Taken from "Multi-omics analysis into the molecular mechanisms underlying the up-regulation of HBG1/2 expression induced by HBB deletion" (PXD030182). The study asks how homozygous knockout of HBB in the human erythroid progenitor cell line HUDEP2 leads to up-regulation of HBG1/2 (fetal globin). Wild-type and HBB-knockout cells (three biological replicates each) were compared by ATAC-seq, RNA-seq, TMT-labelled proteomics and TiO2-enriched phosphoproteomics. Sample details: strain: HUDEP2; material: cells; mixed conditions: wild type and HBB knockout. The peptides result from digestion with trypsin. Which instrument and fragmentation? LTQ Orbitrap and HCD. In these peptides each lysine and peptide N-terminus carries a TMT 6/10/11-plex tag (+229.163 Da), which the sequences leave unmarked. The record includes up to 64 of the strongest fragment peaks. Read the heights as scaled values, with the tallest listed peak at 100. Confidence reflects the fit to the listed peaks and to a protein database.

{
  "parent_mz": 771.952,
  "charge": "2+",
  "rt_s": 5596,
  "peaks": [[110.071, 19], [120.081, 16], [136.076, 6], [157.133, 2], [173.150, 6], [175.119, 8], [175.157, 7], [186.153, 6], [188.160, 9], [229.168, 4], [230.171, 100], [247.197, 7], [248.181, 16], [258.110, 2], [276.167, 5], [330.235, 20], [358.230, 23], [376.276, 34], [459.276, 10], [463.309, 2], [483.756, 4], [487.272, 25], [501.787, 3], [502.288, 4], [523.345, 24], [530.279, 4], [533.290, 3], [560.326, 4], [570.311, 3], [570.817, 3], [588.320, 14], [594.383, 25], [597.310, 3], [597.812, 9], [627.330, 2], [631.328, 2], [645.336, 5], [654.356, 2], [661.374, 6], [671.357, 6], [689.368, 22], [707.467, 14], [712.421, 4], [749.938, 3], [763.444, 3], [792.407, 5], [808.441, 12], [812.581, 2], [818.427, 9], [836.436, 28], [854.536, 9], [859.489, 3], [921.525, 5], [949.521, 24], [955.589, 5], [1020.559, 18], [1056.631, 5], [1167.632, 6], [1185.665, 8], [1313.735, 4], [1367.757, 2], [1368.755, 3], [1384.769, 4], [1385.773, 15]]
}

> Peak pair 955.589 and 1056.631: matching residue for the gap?
A residue mass of 101.048, that of threonine (T), matches the observed gap of 101.042.

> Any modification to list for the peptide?
No modifications to list.

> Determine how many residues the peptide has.
Residue count: 9.

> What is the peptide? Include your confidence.
QETTFLAFK, probability 99%

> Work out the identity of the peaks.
{"376.276": "y1", "523.345": "y2", "594.383": "y3", "707.467": "y4", "854.536": "y5", "955.589": "y6", "1056.631": "y7", "1185.665": "y8", "358.230": "b1", "487.272": "b2", "588.320": "b3", "689.368": "b4", "836.436": "b5", "949.521": "b6", "1020.559": "b7", "1167.632": "b8", "570.311": "b3-H2O", "671.357": "b4-H2O", "818.427": "b5-H2O", "330.235": "a1", "459.276": "a2", "560.326": "a3", "661.374": "a4", "808.441": "a5", "921.525": "a6", "763.444": "precursor-NH3 2+", "120.081": "imm(F)", "230.171": "whole tag"}